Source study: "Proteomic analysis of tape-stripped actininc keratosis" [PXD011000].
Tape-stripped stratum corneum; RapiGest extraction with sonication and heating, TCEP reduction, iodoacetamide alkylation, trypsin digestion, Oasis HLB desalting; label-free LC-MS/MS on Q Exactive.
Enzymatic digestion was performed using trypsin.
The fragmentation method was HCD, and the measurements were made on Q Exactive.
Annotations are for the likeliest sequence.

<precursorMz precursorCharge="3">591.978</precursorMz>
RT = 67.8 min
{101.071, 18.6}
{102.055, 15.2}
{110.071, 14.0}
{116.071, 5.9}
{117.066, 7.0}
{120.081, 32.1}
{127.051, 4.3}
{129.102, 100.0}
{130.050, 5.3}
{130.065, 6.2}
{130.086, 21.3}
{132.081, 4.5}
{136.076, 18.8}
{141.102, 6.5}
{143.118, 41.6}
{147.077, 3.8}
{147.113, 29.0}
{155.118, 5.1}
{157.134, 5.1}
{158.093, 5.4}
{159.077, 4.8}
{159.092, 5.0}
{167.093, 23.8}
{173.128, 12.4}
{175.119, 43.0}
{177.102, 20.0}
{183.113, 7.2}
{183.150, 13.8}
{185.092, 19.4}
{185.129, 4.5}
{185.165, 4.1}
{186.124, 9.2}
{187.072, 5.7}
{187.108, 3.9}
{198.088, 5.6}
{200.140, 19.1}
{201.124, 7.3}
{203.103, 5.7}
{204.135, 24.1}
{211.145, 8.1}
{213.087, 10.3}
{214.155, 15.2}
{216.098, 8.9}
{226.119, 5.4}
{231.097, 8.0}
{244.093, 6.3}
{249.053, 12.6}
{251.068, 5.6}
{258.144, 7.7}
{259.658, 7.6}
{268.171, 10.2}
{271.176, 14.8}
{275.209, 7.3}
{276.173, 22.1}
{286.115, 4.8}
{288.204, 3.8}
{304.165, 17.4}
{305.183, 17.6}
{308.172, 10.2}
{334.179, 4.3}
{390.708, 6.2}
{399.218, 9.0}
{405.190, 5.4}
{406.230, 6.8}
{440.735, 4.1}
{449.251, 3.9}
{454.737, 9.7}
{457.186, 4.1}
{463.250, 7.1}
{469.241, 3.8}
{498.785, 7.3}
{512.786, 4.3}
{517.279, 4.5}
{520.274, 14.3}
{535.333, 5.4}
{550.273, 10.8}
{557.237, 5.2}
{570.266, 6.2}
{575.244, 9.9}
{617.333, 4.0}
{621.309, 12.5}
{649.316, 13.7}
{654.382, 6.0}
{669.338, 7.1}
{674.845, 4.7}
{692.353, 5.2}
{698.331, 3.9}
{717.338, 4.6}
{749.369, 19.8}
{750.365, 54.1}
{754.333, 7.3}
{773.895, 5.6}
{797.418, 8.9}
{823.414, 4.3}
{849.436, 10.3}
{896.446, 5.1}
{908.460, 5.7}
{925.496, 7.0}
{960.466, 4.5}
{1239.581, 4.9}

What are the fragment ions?
y1 = 147.113, y2 = 204.135, y3 = 305.183, y4 = 406.230, y5 = 520.274, y6 = 649.316, y7 = 750.365, y8 = 849.436, y11 = 1239.581, y12(2+) = 717.338, y14(2+) = 823.414, b4 = 535.333, b4(2+) = 268.171, b6(2+) = 399.218, b7 = 925.496, b7(2+) = 463.250, b8(2+) = 512.786, y1-18 = 129.102, y1-17 = 130.086, y2-18 = 186.124, y2-17 = 187.108, y9-17 = 960.466, b2-17 = 211.145, b4-17(2+) = 259.658, b6-17(2+) = 390.708, b7-17 = 908.460, b7-17(2+) = 454.737, int H(cam)FD = 457.186, int LH(cam)FD = 570.266, imm. Q = 101.071, imm. E = 102.055, imm. H = 110.071, imm. F = 120.081

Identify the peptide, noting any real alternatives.
KVLH(cam)FDQVTENTTGK, 90%

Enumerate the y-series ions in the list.
y1, y2, y3, y4, y5, y6, y7, y8, y11, y12 and y14.